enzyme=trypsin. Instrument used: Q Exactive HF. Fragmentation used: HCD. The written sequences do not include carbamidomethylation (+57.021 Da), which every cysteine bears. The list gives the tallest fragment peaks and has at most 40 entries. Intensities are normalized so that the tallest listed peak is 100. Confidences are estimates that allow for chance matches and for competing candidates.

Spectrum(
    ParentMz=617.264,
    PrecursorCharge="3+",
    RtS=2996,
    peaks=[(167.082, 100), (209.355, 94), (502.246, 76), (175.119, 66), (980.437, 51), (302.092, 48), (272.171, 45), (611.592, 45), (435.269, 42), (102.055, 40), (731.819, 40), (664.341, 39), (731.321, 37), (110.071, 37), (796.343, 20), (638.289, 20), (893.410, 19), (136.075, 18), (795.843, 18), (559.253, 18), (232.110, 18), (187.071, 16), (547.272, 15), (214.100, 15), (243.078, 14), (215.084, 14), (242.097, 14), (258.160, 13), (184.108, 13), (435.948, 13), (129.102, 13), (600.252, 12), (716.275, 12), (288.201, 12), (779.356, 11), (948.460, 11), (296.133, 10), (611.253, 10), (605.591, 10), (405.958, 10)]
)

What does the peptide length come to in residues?
It contains 17 residues.

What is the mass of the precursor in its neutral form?
It comes to 1848.770 Da, via (m/z − 1.00728) × 3.

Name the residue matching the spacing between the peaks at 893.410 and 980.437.
With a residue mass of 87.032, serine (S) matches the gap of 87.027.

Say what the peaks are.
y(1)+ +R 175.119
y(3)+ +LF 435.269
y(6)+ +GGD 664.341
y(8)+ +ND 893.410
y(9)+ +S 980.437
y(10)++ +H 559.253
y(12)++ +TG 638.289
y(14)++ +GE 731.321
y(15)++ +E 795.843
b(2)-H2O+ 242.097
b(2)-NH3+ 243.078
a(2)+ 232.110
p-H2O+++ 611.253
p-NH3+++ 611.592
EG internal 187.071
TGH internal 296.133
immonium E 102.055
immonium H 110.071
y(14)++ M+1 731.819
y(15)++ M+1 796.343

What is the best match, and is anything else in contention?
1. QMEGETGHSNDGGDLFR: 99%

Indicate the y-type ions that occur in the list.
y1, y3, y6, y8, y9, y10, y12, y14 and y15.

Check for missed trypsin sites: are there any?
No, none.

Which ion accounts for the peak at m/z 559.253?
The peak at m/z 559.253 is the ion y(10)++, which here means the last 10 residues (HSNDGGDLFR), charge 2+.

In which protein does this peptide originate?
MAP3K epsilon protein kinase 1 (M3KE1, Q9LJD8), residues 525 to 541 (shared; other genes: 3).